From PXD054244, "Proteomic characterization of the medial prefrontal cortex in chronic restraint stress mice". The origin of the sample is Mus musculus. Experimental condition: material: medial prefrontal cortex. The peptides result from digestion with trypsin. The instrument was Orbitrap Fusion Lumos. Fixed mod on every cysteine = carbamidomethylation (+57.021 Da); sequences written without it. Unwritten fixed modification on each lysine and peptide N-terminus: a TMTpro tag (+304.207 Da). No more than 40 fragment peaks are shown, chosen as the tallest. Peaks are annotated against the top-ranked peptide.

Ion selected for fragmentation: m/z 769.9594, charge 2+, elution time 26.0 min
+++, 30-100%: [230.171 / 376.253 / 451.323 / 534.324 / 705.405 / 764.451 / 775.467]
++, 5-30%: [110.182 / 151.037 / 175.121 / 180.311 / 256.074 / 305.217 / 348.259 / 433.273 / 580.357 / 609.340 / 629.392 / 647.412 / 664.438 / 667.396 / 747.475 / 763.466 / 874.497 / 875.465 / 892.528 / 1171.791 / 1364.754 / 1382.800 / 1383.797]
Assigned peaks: {"764.451": "y4", "775.467": "b5", "534.324": "b3", "376.253": "b1", "451.323": "y1", "647.412": "b4", "305.217": "tag ion", "433.273": "b2", "747.475": "a5", "348.259": "a1", "629.392": "b4-H2O", "874.497": "y5-H2O", "667.396": "y3", "580.357": "y2"}
Hits:
  AGTLQPSEK (confidence 99%)
Mods: only the fixed ones | Elemental formula: C55[13C]14H117N13[15N]4O21 | Calculated monoisotopic mass: 1537.8961 Da | Mass error: +5.3 ppm | Matched intensity: 62% | Cleavages seen: 8 of 8 | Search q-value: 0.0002 | Protein: Cyclin-dependent kinase-like 5 (Cdkl5, Q3UTQ8) | Taxon: Mus musculus